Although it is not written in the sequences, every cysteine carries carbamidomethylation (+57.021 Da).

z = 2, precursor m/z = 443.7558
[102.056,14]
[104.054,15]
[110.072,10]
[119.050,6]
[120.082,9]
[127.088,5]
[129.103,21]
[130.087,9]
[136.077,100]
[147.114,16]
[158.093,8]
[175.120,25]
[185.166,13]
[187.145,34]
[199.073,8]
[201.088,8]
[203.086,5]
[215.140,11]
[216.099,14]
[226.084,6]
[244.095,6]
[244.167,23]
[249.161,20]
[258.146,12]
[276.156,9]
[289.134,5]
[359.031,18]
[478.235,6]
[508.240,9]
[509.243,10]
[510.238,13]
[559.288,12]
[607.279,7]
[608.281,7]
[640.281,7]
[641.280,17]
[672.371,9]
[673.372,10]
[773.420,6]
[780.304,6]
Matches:
1) LTIAESPR [confident]
PTMs: none | Molecular formula: C38H67N11O13 | Calculated mass: 885.4920 Da | Mass error: +5.7 ppm | Bonds covered: 4 of 7 | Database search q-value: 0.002 | Organism: Candida albicans | Observed mass: 885.497 Da | Residues whose order the peaks leave open: A4-P7
What each peak is: a2 = 187.145 | y1 = 175.120 | Imm-E = 102.056 | y5 = 559.288 | b2 = 215.140 | y6 = 672.371 | y1-NH3 = 158.093 | y7 = 773.420

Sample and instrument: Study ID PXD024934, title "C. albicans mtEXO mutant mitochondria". Taxon: Candida albicans. The proteins were cleaved with trypsin. Instrument: LTQ Orbitrap Elite, HCD.